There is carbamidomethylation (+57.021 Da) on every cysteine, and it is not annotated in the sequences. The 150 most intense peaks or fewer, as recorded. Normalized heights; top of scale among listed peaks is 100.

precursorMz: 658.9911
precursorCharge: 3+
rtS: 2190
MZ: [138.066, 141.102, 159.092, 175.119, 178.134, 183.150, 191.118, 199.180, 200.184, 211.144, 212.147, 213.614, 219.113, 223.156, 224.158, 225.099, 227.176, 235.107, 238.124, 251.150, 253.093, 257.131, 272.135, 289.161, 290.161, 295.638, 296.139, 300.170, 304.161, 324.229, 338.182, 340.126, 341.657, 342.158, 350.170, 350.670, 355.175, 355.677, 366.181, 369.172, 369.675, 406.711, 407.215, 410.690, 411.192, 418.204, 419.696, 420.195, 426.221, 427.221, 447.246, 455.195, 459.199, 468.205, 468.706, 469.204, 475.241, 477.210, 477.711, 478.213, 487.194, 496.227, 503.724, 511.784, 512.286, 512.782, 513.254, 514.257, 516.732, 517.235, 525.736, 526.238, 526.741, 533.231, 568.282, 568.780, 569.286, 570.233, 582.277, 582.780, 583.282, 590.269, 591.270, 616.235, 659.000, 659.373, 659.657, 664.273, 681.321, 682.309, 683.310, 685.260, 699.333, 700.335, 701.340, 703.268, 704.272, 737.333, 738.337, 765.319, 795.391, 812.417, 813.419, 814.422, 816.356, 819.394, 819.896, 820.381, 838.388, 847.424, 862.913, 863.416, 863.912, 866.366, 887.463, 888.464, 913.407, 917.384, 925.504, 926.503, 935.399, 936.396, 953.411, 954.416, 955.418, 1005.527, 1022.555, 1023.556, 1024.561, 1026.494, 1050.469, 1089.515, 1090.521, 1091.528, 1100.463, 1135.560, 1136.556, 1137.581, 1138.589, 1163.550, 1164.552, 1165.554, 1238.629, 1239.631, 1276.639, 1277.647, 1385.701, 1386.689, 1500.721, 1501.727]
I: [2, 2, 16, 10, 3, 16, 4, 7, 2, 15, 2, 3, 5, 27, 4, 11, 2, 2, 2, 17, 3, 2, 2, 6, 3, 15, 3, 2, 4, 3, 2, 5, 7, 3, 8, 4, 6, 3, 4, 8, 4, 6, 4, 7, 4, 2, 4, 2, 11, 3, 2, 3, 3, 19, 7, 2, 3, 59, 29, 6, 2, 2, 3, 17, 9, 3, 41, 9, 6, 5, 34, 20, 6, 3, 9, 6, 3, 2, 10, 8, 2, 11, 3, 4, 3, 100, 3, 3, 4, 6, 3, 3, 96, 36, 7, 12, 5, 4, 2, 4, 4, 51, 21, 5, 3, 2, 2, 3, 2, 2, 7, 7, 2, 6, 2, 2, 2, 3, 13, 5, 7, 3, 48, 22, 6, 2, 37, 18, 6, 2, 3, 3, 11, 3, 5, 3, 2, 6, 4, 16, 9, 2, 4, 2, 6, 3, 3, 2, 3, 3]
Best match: HISHDFTDPLIWSHNR
Assignment confidence: 0.99
Could also be: -
Modifications: none
Elemental formula: C89H127N27O25
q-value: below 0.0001
From protein: Chaperone protein HtpG (htpG, Q7N0P4)
Position in protein: 255-270
Organism: Photorhabdus laumondii
Order not fixed by the main ion series: H1-I2
Peaks accounted for: 159.092 (immonium W), 175.119 (y1), 183.150 (int. PL-CO), 199.180 (int. LI-CO), 200.184 (int. LI-CO isotope), 211.144 (int. PL), 212.147 (int. PL isotope), 213.614 (y3++), 223.156 (a2), 224.158 (a2 isotope), 225.099 (int. SH), 227.176 (int. LI), 238.124 (b4++), 251.150 (b2), 253.093 (int. HD), 257.131 (y4++), 272.135 (y2-NH3), 289.161 (y2), 295.638 (b5++), 296.139 (b5++ isotope), 300.170 (int. IW), 324.229 (int. PLI), 338.182 (b3), 340.126 (int. SHD), 341.657 (y5-NH3++), 342.158 (y5-NH3++ isotope), 350.170 (y5++), 350.670 (y5++ isotope), 369.172 (b6++), 369.675 (b6++ isotope), 406.711 (y6++), 407.215 (y6++ isotope), 410.690 (b7-H2O++), 411.192 (b7-H2O++ isotope), 419.696 (b7++), 420.195 (b7++ isotope), 426.221 (y3), 427.221 (int. TDPL), 447.246 (a4), 468.205 (b8-H2O++), 468.706 (b8-H2O++ isotope), 469.204 (b8-H2O++ 2nd isotope), 475.241 (b4), 477.210 (b8++), 477.711 (b8++ isotope), 478.213 (b8++ 2nd isotope), 487.194 (int. SHDF), 496.227 (y4-NH3), 511.784 (y8++), 512.286 (y8++ isotope), 512.782 (y8++ 2nd isotope), 513.254 (y4), 514.257 (y4 isotope), 516.732 (b9-H2O++), 517.235 (b9-H2O++ isotope), 525.736 (b9++), 526.238 (b9++ isotope), 526.741 (b9++ 2nd isotope), 582.277 (b10++), 582.780 (b10++ isotope), 583.282 (b10++ 2nd isotope), 590.269 (b5), 591.270 (b5 isotope), 659.000 (precursor+++), 681.321 (y5-H2O), 682.309 (y5-NH3), 683.310 (y5-NH3 isotope), 699.333 (y5), 700.335 (y5 isotope), 701.340 (y5 2nd isotope), 737.333 (b6), 738.337 (b6 isotope), 795.391 (y6-NH3), 812.417 (y6), 813.419 (y6 isotope), 814.422 (y6 2nd isotope), 819.394 (y13++), 819.896 (y13++ isotope), 820.381 (b7-H2O), 838.388 (b7), 862.913 (y14++), 863.416 (y14++ isotope), 863.912 (y14++ 2nd isotope), 925.504 (y7), 926.503 (y7 isotope), 935.399 (b8-H2O), 936.396 (b8-H2O isotope), 953.411 (b8), 954.416 (b8 isotope), 955.418 (b8 2nd isotope), 1005.527 (y8-NH3), 1022.555 (y8), 1023.556 (y8 isotope), 1024.561 (y8 2nd isotope), 1050.469 (b9), 1135.560 (a10), 1136.556 (a10 isotope), 1137.581 (y9), 1138.589 (y9 isotope), 1163.550 (b10), 1164.552 (b10 isotope), 1165.554 (b10 2nd isotope), 1238.629 (y10), 1239.631 (y10 isotope), 1276.639 (b11), 1277.647 (b11 isotope), 1385.701 (y11), 1386.689 (y11 isotope), 1500.721 (y12), 1501.727 (y12 isotope)

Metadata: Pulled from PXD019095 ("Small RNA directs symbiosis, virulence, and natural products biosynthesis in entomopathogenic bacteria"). Species: Photorhabdus laumondii. Cell pellets lysed in deoxycholate buffer, reduced with TCEP, alkylated with chloroacetamide, trypsin digested, desalted on C18 spin columns; nanoLC C18 30 min gradient on Q Exactive Plus, label-free quantification. The digestion used trypsin.